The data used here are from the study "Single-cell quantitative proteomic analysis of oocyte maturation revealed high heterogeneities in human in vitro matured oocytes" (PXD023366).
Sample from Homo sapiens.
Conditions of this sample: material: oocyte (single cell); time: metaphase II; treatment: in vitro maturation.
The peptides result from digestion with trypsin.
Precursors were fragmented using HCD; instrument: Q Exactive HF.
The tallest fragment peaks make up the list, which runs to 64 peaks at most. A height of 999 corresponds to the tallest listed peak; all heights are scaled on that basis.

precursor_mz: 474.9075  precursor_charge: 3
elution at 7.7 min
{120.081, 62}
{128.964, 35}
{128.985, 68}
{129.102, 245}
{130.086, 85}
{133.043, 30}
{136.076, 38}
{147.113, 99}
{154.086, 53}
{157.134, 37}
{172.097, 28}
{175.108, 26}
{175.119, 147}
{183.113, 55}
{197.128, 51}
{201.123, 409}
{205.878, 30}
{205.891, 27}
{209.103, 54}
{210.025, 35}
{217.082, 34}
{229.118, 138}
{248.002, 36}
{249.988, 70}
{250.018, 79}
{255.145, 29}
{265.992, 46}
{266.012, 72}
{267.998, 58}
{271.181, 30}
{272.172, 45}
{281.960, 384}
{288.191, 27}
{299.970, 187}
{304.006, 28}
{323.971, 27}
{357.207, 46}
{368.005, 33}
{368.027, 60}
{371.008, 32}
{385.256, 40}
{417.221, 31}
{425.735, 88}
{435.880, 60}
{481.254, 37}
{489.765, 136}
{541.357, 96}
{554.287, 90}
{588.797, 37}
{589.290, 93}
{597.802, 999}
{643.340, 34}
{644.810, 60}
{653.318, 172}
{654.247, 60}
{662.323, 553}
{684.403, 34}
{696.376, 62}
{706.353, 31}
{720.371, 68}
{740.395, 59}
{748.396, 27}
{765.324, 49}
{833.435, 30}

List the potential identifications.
{"VESEQHGDRLPR": "secure"}

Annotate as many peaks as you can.
* 175.12 = y1
* 272.17 = y2
* 385.26 = y3
* 541.36 = y4
* 271.18 = y4++
* 357.21 = y6++
* 425.74 = y7++
* 489.77 = y8++
* 554.29 = y9++
* 597.80 = y10++
* 662.32 = y11++
* 229.12 = b2
* 255.15 = y2-NH3
* 696.38 = y6-NH3
* 833.44 = y7-NH3
* 417.22 = y7-NH3++
* 481.25 = y8-NH3++
* 588.80 = y10-H2O++
* 589.29 = y10-NH3++
* 653.32 = y11-H2O++
* 201.12 = a2
* 217.08 = int. ES

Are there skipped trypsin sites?
1 left uncut: after R9.